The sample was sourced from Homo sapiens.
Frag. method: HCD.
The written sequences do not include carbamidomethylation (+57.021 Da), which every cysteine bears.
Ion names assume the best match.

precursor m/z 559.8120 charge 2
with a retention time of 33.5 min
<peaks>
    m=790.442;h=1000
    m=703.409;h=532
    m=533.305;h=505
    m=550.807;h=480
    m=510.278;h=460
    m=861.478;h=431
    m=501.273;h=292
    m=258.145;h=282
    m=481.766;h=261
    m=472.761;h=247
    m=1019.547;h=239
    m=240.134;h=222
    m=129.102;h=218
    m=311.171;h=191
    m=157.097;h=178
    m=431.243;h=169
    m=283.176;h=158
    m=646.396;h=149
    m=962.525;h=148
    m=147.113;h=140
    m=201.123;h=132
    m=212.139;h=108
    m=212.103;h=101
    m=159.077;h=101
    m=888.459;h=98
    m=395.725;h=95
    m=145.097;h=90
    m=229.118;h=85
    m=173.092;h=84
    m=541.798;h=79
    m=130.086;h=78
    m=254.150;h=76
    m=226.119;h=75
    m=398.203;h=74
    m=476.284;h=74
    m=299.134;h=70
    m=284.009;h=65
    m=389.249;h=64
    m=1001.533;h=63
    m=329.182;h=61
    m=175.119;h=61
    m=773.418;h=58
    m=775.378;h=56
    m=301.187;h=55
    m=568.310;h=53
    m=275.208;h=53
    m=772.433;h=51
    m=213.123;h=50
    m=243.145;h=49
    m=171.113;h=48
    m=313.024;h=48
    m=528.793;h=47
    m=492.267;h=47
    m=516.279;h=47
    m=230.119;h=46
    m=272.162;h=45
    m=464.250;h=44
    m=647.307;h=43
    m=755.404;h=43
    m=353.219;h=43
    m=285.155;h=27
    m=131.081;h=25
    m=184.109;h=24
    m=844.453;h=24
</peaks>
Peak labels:
147.113 y1
275.208 y2
389.249 y3
476.284 y4
533.305 y5
703.409 y7
790.442 y8
395.725 y8++
861.478 y9
431.243 y9++
962.525 y10
481.766 y10++
1019.547 y11
510.278 y11++
157.097 b2
258.145 b3
329.182 b4
130.086 y1-NH3
516.279 y5-NH3
772.433 y8-H2O
773.418 y8-NH3
844.453 y9-NH3
472.761 y10-H2O++
1001.533 y11-H2O
501.273 y11-H2O++
240.134 b3-H2O
311.171 b4-H2O
398.203 b5-H2O
568.310 b7-H2O
129.102 a2
301.187 a4
550.807 parent-H2O++
131.081 internal GT-CO
145.097 internal TA-CO
159.077 internal GT
171.113 internal GL
173.092 internal TA
243.145 internal NK
Top candidate: VGTASGLGSNKK (99%)
Elemental formula: C46H83N15O17
Monoisotopic mass: 1117.6091 Da
Precursor mass error: +0.3 ppm
Protein: Ataxin-7-like protein 3 (ATXN7L3, Q14CW9)
Taxon: Homo sapiens
Neutral mass: 1117.609 Da